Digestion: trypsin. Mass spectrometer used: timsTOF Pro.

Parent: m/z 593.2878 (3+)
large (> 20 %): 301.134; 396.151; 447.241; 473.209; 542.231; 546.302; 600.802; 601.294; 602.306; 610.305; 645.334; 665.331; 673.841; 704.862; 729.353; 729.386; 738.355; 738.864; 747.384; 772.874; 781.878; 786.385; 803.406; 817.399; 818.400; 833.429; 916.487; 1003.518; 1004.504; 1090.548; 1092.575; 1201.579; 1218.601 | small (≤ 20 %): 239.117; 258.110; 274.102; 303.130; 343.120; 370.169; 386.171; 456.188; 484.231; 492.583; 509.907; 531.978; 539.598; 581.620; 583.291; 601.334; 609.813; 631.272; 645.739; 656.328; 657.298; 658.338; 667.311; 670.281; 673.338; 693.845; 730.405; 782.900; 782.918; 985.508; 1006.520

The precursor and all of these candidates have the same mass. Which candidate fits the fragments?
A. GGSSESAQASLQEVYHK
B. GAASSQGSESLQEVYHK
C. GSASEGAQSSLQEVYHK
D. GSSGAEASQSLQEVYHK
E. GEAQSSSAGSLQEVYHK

Option: C; peptide: GSASEGAQSSLQEVYHK. Looking at matched b and y ions, we get 5 for A, 6 for B, 14 for C, 9 for D and 9 for E.

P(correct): 0.99
Matched peaks: 673.84: y12++; 1090.55: y9; 803.41: y6; 781.88: y14++; 916.49: y7; 1003.52: y8; 601.29: y10-NH3++; 447.24: y3; 786.39: y6-NH3; 738.36: y13++; 1218.60: y10; 542.23: b7-H2O; 546.30: y4; 1201.58: y10-NH3; 729.35: y13-H2O++; 645.33: y11++; 817.40: y15++; 665.33: y12-NH3++; 600.80: y10-H2O++; 772.87: y14-H2O++; 670.28: b8-H2O; 303.13: b4; 274.10: int(SEG); 258.11: int(QE); 985.51: y8-H2O; 609.81: y10++